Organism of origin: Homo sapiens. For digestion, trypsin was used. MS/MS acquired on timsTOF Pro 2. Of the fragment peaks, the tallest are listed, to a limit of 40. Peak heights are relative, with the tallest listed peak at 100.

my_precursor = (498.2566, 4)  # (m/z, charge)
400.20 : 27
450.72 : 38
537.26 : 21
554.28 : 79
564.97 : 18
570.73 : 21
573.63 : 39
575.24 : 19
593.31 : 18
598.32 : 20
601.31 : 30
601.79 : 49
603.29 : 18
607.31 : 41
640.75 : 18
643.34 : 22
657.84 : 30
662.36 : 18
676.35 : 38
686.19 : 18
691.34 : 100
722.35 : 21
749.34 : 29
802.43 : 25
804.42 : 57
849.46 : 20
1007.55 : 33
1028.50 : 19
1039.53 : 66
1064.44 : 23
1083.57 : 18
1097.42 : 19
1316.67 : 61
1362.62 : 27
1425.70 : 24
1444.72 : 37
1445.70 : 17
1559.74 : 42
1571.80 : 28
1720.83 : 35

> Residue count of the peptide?
16 residues in total.

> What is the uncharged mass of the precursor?
By the relation M = (m/z − 1.00728) × 4, M is 1988.997 Da.

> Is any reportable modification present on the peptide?
Yes. To report: oxidation on M4.

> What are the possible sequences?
{"TAVM[+15.9949]KELYSFLHHQNR": "very strong, 99%"}

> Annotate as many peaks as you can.
mz,ion
554.28,y(4)
573.63,y(13) 3+
601.31,y(9) 2+
657.84,y(10) 2+
691.34,y(5)
722.35,y(11) 2+
804.42,y(6)
1039.53,b(9)
1425.70,y(11)-H2O
1571.80,y(12)